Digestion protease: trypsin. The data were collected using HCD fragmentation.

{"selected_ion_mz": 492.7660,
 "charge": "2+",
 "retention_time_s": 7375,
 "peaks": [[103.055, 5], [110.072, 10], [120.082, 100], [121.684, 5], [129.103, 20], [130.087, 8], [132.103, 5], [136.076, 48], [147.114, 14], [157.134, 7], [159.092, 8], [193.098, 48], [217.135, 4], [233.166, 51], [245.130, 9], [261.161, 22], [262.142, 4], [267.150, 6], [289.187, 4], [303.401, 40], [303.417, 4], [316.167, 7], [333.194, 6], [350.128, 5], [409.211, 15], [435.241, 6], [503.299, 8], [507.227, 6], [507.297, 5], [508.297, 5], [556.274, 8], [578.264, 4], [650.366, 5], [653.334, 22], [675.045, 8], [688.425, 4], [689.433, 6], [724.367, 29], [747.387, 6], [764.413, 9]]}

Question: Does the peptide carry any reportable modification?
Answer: Nope.

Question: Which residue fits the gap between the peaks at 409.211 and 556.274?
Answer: The observed gap, 147.063, agrees with the residue mass of phenylalanine (F), 147.068.

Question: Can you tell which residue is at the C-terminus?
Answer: Lysine (K).

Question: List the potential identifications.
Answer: FLAPFFDK (99%)

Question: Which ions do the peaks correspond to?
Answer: 120.082 imm(F); 129.103 y1-H2O; 130.087 y1-NH3; 147.114 y1; 217.135 internal PF-CO; 233.166 a2; 245.130 internal PF; 261.161 b2; 262.142 y2; 316.167 internal APF; 409.211 y3; 507.227 internal PFFD; 556.274 y4; 653.334 y5; 724.367 y6

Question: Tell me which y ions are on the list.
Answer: y1, y2, y3, y4, y5 and y6.

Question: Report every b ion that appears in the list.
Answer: b2.

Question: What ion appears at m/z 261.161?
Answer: For m/z 261.161, the assignment is b2: the first 2 residues (FL), charge 1+.

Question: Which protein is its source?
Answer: Bent, isoform F (bt, D1YSG0), residues 5567 to 5574.